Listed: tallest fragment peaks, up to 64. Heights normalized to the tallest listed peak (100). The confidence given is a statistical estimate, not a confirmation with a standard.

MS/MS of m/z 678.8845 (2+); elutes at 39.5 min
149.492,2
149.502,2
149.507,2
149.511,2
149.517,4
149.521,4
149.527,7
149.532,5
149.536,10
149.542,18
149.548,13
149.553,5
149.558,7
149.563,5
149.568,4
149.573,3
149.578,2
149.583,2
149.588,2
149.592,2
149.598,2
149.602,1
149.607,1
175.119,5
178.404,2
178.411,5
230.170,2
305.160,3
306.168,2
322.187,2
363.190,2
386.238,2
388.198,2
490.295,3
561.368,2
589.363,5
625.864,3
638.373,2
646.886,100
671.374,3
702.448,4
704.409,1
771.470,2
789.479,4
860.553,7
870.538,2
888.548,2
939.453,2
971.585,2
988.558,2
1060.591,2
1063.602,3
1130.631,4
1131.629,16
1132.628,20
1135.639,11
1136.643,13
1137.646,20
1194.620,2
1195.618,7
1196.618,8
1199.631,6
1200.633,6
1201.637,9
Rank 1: [+304.2071]-GQVLSVM[+15.9949]FR [0.85]
Mods: a TMTpro tag on the N-terminus and oxidation on M7
Share of listed intensity explained: 35%
Bonds covered: 7 of 8
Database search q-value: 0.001
Species: Homo sapiens
Observed mass: 1355.754 Da
Explained peaks:
149.492,2 <n/a>
149.502,2 <n/a>
149.507,2 <n/a>
149.511,2 <n/a>
149.517,4 <n/a>
149.521,4 <n/a>
149.527,7 <n/a>
149.532,5 <n/a>
149.536,10 <n/a>
149.542,18 <n/a>
149.548,13 <n/a>
149.553,5 <n/a>
149.558,7 <n/a>
149.563,5 <n/a>
149.568,4 <n/a>
149.573,3 <n/a>
149.578,2 <n/a>
149.583,2 <n/a>
149.588,2 <n/a>
149.592,2 <n/a>
149.598,2 <n/a>
149.602,1 <n/a>
149.607,1 <n/a>
175.119,5 <y1>
178.404,2 <n/a>
178.411,5 <n/a>
230.170,2 <n/a>
305.160,3 <y2-NH3>
306.168,2 <n/a>
322.187,2 <y2>
363.190,2 <n/a>
386.238,2 <n/a>
388.198,2 <n/a>
490.295,3 <b2>
561.368,2 <a3>
589.363,5 <b3>
625.864,3 <n/a>
638.373,2 <n/a>
646.886,100 <precursor-CH4SO++>
671.374,3 <n/a>
702.448,4 <b4>
704.409,1 <y6-CH4SO>
771.470,2 <b5-H2O>
789.479,4 <b5>
860.553,7 <a6>
870.538,2 <b6-H2O>
888.548,2 <b6>
939.453,2 <n/a>
971.585,2 <b7-CH4SO>
988.558,2 <n/a>
1060.591,2 <n/a>
1063.602,3 <n/a>
1130.631,4 <n/a>
1131.629,16 <n/a>
1132.628,20 <n/a>
1135.639,11 <n/a>
1136.643,13 <n/a>
1137.646,20 <n/a>
1194.620,2 <n/a>
1195.618,7 <n/a>
1196.618,8 <n/a>
1199.631,6 <n/a>
1200.633,6 <n/a>
1201.637,9 <n/a>

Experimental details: Biological source: Homo sapiens. Sample conditions: strain: HCT116; material: cell lysate; extract: soluble fraction after 48-58 °C heat gradient; multiplexed treatments: water control, O-acetyl-ADP-ribose, ADP-ribose, nicotinamide, NAD, AMP (1 mM each). Protein digestion was performed with trypsin. Peptides were fragmented with HCD and the spectra were recorded on Orbitrap Fusion Lumos.